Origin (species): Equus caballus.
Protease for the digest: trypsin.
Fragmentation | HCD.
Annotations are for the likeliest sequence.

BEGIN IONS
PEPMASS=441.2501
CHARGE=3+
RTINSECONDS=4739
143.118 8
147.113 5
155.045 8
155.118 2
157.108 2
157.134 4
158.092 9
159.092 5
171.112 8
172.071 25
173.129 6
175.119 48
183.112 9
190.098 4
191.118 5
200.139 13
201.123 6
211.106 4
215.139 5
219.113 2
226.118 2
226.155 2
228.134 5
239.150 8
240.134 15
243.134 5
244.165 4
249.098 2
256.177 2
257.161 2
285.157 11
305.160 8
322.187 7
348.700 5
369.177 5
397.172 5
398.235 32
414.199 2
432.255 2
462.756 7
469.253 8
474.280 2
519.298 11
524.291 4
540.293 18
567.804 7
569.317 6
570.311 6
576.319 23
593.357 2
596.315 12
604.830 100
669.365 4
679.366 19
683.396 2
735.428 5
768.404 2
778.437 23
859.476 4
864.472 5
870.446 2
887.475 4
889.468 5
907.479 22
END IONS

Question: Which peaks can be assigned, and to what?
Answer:
mz,ion
143.118,a2
157.108,y1-18
158.092,y1-17
171.112,b2
172.071,int GN
175.119,y1
191.118,int AF-28
200.139,int NL-28
215.139,int LE-28
219.113,int AF
228.134,int NL
243.134,int LE
256.177,int VR
257.161,a3
285.157,b3
305.160,y2-17
322.187,y2
348.700,y5^2
398.235,b4
414.199,int GNLE
462.756,y7^2
469.253,y3
474.280,int VRAF
519.298,y8^2
540.293,y4
567.804,y9-17^2
576.319,y9^2
596.315,y10-17^2
604.830,y10^2
679.366,y5-17
778.437,y6-17
907.479,y7-17

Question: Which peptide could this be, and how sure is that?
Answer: {"LGNLEVRAFFR": "99%"}

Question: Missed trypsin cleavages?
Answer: 1, on the C-terminal side of R7.